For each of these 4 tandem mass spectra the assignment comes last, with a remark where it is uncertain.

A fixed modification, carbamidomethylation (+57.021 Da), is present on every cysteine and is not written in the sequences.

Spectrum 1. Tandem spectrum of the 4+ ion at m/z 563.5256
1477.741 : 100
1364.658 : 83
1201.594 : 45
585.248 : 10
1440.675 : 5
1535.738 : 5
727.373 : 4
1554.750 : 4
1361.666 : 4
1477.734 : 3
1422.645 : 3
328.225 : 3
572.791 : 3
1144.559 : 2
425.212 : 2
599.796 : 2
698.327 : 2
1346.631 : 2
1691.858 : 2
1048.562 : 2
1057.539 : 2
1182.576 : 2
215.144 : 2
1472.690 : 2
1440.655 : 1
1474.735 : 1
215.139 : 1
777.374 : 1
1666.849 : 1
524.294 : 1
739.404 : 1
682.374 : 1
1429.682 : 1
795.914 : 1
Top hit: EESKEKSEHQVELICSYR
Posterior probability: 60%
Assigned peaks:
  425.212 y3 +SYR
  585.248 y4 +C
  698.327 y5 +I
  1440.655 b12
  777.374 b13²⁺ +L
  1422.645 b12-H2O
  1535.738 b13-H2O

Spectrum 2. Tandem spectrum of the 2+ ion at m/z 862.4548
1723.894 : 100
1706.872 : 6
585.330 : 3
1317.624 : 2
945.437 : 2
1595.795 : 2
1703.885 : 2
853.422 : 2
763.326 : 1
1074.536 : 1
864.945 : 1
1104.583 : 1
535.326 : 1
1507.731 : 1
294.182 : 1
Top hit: KPIFSGDSEIDQIFK
Posterior probability: 90%
Modifications: none | Matched intensity: 84% | Residues whose order the peaks leave open: P2-I10, F14-K15
Assigned peaks:
  294.182 y2 +FK
  535.326 y4 +QI
  1595.795 y14
  1074.536 b10
  1317.624 b12 +DQ
  1723.894 p

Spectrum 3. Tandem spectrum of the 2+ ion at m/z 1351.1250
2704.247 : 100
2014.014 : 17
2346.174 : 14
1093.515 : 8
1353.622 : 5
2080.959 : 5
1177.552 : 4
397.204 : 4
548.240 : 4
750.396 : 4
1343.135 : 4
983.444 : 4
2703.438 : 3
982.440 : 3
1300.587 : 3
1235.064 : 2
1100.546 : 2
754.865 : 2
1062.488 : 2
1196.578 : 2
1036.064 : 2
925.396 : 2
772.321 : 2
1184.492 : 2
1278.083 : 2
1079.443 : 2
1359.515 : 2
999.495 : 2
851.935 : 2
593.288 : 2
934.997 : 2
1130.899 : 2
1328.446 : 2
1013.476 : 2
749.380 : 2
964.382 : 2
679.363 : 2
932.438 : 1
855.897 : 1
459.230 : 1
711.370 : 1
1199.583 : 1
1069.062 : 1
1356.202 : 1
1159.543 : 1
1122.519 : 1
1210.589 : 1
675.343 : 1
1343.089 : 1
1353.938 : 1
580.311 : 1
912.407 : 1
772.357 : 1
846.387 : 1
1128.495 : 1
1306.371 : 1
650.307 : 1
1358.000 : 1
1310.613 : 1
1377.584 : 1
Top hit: TELNYKNTEPVLDSDGSYFMYSK
Posterior probability: 90%
Modifications: none | Matched intensity: 15% | Residues whose order the peaks leave open: E2-N4, N7-E9, P10-D13, S14-D15, Y18-M20, Y21-S22
Assigned peaks:
  397.204 y3 +YSK
  925.396 y7
  982.440 y8 +G
  1184.492 y10 +SD
  2080.959 y18
  1122.519 y19²⁺ +Y
  1300.587 y22²⁺ +ELN
  749.380 b6
  1093.515 b9 +NTE
  932.438 b17²⁺
  1278.083 b22²⁺
  1079.443 y9-H2O
  846.387 b7-NH3
  983.444 y8 isotope

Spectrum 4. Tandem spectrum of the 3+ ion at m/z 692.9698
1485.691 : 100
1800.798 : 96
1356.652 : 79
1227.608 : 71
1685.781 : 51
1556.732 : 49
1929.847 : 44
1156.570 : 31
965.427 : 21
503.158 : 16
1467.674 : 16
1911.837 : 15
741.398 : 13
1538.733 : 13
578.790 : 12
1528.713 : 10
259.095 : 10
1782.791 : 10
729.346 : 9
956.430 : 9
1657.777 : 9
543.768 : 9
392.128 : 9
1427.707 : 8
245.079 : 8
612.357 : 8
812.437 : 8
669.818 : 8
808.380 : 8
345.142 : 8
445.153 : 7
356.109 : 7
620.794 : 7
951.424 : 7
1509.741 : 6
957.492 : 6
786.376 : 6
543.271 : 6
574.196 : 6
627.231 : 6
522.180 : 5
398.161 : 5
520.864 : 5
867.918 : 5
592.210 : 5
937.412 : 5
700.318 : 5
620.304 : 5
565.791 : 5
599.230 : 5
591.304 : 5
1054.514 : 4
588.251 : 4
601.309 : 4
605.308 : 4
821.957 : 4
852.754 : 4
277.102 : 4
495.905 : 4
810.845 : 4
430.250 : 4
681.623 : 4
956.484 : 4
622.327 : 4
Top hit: NAARKAEASGEAAEEAEDEE
Posterior probability: 99%
Modifications: none | Matched intensity: 80% | Residues whose order the peaks leave open: N1-A6, S9-G10
Assigned peaks:
  277.102 y2 +EE
  392.128 y3 +D
  592.210 y5 +AE
  612.357 b6
  741.398 b7 +E
  812.437 b8 +A
  956.484 b10 +SG
  543.271 b11²⁺ +E
  1156.570 b12 +A
  578.790 b12²⁺
  1227.608 b13 +A
  1356.652 b14 +E
  1485.691 b15 +E
  1556.732 b16 +A
  1685.781 b17 +E
  1800.798 b18 +D
  1929.847 b19 +E
  965.427 b19²⁺
  259.095 y2-H2O
  503.158 y4-H2O
  574.196 y5-H2O
  937.412 y18-H2O²⁺
  605.308 b13-H2O²⁺
  669.818 b14-H2O²⁺
  1467.674 b15-H2O
  1538.733 b16-H2O
  1782.791 b18-H2O
  1911.837 b19-H2O
  1657.777 a17
  245.079 ED internal
  345.142 EASG internal
  445.153 EAED internal

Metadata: Organism of origin: Saccharomyces cerevisiae. Anti-HA immunoprecipitation of Whi7-HA, SP3 cleanup, trypsin digestion, TiO2 phosphopeptide enrichment, Evosep One LC, timsTOF Flex ddaPASEF positive mode. Proteolysis was carried out with trypsin.